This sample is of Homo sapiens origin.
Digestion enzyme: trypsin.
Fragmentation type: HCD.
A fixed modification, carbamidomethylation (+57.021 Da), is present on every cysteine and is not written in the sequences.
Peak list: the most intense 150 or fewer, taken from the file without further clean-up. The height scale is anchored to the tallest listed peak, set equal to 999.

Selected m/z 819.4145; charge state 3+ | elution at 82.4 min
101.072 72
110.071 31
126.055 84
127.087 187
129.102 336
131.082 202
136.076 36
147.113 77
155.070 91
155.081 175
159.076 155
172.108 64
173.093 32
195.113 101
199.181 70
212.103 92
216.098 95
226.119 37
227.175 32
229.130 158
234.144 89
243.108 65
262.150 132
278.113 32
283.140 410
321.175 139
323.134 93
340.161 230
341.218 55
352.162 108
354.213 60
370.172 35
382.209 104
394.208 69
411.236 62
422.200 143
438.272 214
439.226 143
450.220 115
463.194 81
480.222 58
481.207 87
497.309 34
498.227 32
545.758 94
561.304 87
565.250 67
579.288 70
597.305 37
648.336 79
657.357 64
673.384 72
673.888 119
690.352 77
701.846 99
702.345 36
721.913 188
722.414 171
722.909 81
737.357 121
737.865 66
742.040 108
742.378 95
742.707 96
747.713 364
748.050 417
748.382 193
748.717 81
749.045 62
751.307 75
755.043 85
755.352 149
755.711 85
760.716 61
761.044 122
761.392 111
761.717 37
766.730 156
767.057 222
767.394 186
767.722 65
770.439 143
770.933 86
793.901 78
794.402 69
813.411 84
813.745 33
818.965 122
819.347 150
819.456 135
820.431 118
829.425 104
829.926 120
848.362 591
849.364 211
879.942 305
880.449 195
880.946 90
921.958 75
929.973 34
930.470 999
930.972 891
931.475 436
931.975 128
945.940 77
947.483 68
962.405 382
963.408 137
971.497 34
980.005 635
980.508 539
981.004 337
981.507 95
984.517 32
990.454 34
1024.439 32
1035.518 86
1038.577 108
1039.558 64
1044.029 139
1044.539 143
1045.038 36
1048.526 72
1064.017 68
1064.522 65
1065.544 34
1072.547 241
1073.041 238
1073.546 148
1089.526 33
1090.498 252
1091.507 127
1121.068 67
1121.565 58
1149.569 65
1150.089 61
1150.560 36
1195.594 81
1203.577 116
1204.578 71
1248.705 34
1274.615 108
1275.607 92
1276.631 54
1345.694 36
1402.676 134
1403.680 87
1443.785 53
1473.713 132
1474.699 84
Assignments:
- 147.113: y1 +K
- 234.144: y2 +S
- 321.175: y3 +S
- 450.220: y4 +E
- 565.250: y5 +N[+0.9840]
- 751.307: y7 +GE
- 848.362: y8 +P
- 962.405: y9 +N
- 1090.498: y10 +K
- 545.758: y10++
- 1203.577: y11 +I
- 1274.615: y12 +A
- 1402.676: y14 +GA
- 701.846: y14++
- 1473.713: y15 +A
- 737.357: y15++
- 793.901: y16++ +L
- 829.425: y17++ +A
- 879.942: y18++ +T
- 930.470: y19++ +T
- 980.005: y20++ +V
- 1044.029: y21++ +Q
- 1072.547: y22++ +G
- 1121.068: y23++ +P
- 747.713: y23+++
- 1149.569: y24++ +G
- 159.076: b2 +SA
- 216.098: b3 +G
- 370.172: b5 +PG
- 498.227: b6 +Q
- 597.305: b7 +V
- 129.102: y1-H2O
- 921.958: y19-NH3++
- 1035.518: y21-NH3++
- 1064.017: y22-NH3++
- 352.162: b5-H2O
- 480.222: b6-H2O
- 481.207: b6-NH3
- 579.288: b7-H2O
- 131.082: a2
- 813.411: precursor-H2O+++
- 127.087: int GP-CO
- 155.081: int GP
- 173.093: int TA
- 212.103: int NP
- 226.119: int AGP
- 283.140: int PGQ
- 340.161: int GPGQ
- 382.209: int PGQV
- 101.072: imm Q
- 702.345: y14++ iso1
- 737.865: y15++ iso1
- 748.050: y23+++ iso1
- 748.382: y23+++ iso2
- 748.717: y23+++ iso3
- 794.402: y16++ iso1
- 813.745: precursor-H2O+++ iso1
- 829.926: y17++ iso1
- 849.364: y8 iso1
- 880.449: y18++ iso1
- 880.946: y18++ iso2
- 930.972: y19++ iso1
- 931.475: y19++ iso2
- 931.975: y19++ iso3
- 963.408: y9 iso1
- 980.508: y20++ iso1
- 981.004: y20++ iso2
- 981.507: y20++ iso3
- 1044.539: y21++ iso1
- 1045.038: y21++ iso2
- 1064.522: y22-NH3++ iso1
- 1073.041: y22++ iso1
- 1073.546: y22++ iso2
- 1091.507: y10 iso1
- 1121.565: y23++ iso1
- 1204.578: y11 iso1
- 1403.680: y14 iso1
Best match: SAGPGQVTTALAGAAIKNPGEN[+0.9840]ESSK
Estimated probability: 99%
Elemental formula: C102H170N30O40
Calculated monoisotopic mass: 2455.2191 Da
Share of listed intensity explained: 68%
Taxon: Homo sapiens
Neutral mass: 2455.222 Da